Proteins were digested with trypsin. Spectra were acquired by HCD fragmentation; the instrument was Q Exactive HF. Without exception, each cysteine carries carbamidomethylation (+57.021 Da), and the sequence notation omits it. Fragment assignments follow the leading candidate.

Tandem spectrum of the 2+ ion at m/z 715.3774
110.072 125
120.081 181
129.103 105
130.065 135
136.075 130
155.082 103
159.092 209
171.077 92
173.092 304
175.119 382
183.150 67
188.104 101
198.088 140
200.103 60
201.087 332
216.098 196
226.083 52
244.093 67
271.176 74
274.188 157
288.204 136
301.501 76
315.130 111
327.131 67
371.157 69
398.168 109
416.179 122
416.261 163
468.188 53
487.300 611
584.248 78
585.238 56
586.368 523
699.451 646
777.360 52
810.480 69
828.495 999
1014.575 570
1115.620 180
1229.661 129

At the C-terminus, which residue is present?
That is arginine (R).

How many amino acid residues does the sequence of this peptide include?
It has 12 residues.

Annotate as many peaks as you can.
159.09	Imm-W
173.09	a2
175.12	y1
188.10	internal NT-28
198.09	internal NT-18
200.10	internal AQ
201.09	b2
216.10	internal NT
226.08	internal EN-18
244.09	internal EN
271.18	y2-17
288.20	y2
315.13	b3
398.17	b4-18
416.18	b4
416.26	y3
487.30	y4
584.25	b5-18
586.37	y5
699.45	y6
810.48	y7-18
828.50	y7
1014.58	y8
1115.62	y9
1229.66	y10

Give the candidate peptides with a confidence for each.
AENTWELVAQLR (confidence 0.99)

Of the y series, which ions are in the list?
y1, y2, y3, y4, y5, y6, y7, y8, y9 and y10.

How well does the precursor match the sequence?
+2.9 ppm, based on a calculated m/z of 715.3753.

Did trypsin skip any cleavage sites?
There are none.